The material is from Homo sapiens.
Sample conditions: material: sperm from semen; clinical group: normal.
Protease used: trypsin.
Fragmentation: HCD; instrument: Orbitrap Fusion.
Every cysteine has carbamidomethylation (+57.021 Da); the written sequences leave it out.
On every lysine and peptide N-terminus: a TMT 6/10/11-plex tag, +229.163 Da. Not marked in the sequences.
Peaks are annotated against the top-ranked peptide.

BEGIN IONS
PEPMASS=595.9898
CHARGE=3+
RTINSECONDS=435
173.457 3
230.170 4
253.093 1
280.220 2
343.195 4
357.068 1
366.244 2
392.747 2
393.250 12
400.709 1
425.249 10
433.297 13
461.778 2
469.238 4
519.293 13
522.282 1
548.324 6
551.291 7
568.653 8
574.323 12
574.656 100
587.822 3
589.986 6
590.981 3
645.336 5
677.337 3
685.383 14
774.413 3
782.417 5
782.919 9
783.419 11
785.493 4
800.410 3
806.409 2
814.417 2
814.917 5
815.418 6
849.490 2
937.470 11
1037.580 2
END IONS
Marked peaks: y2 +GK (433.297); y3 +D (548.324); y4 +H (685.383); y4++ (343.195); y5 +D (800.410); y5++ (400.709); y6 +H (937.470); y6++ (469.238); b3 +KM[Oxidation]D (849.490); b3++ (425.249); b5++ +HD (551.291); b7++ +HD (677.337); b3-CH4SO (785.493); b5-CH4SO (1037.580); precursor-CH4SO+++ (574.656); precursor-H2O+++ (589.986); cleaved tag (230.170)
Sequence: KM[Oxidation]DHDHDGK (confidence 99%)
Elemental formula: C67[13C]12H127N18[15N]3O23S | Mass error: +1.5 ppm | Intensity explained: 63% | Cleavages seen: 5 of 8 | Protein: Calaxin (CLXN, Q9HAE3) | Protein's organism: Homo sapiens | Neutral mass: 1784.948 Da | Residues whose order the peaks leave open: K1-D3, G8-K9